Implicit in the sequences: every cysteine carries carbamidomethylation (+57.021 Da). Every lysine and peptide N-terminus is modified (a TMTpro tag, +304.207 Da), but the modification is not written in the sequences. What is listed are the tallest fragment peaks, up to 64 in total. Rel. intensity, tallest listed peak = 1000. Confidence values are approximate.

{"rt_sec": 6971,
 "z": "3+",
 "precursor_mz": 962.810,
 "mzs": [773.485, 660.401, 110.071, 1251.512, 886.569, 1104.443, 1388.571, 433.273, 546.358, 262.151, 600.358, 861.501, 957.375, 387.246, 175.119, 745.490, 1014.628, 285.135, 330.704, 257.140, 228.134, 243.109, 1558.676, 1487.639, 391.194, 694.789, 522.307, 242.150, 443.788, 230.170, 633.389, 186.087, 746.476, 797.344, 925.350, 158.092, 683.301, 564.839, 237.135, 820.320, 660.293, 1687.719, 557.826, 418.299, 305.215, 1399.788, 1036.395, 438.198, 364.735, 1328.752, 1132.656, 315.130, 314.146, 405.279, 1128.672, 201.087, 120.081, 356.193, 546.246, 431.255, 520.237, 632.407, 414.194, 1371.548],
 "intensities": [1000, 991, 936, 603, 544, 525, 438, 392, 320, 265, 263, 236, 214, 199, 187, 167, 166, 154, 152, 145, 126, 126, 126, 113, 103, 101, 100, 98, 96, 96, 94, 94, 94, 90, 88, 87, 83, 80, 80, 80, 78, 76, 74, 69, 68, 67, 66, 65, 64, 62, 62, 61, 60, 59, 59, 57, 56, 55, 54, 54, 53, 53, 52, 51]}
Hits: {"QLNIIQNAEAVHFFCNYEESR": "99%"}
Mods: only the fixed ones | Molecular formula: C121[13C]7H193N33[15N]2O39S | Calculated monoisotopic mass: 2885.4091 Da | Share of listed intensity explained: 80% | Cleavages seen: 20 of 20 | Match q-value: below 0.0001 | Protein match: 4-aminobutyrate aminotransferase, mitochondrial (ABAT, P80404) | Protein positions: 61-81 | Protein's organism: Homo sapiens | Measured neutral mass: 2885.408 Da
Assigned peaks:
773.49,b4
660.40,b3
110.07,H immonium
1251.51,y9
886.57,b5
1104.44,y8
1388.57,y10
433.27,b1
546.36,b2
262.15,y2
957.38,y7
175.12,y1
745.49,a4
1014.63,b6
285.14,int(HF)
257.14,int(HF-CO)
228.13,int(LN)
243.11,int(QN)
1558.68,y12
1487.64,y11
391.19,y3
694.79,y10^2
242.15,int(IQ)
186.09,int(NA)
797.34,y6
158.09,y1-NH3
683.30,y5
237.14,int(VH)
1687.72,y13
305.22,intact tag
1399.79,b10
1328.75,b9
315.13,int(NAE)
314.15,int(QNA)
405.28,a1
1128.67,b7
201.09,int(AE)
120.08,F immonium
356.19,int(IQN)
520.24,y4
632.41,a3
1371.55,y10-NH3

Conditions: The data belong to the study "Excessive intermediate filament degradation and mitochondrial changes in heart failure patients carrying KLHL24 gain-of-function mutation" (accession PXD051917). Sample origin: Homo sapiens. The proteins underwent trypsin digestion. The instrument in this experiment was Orbitrap Exploris 480; ions were fragmented by HCD.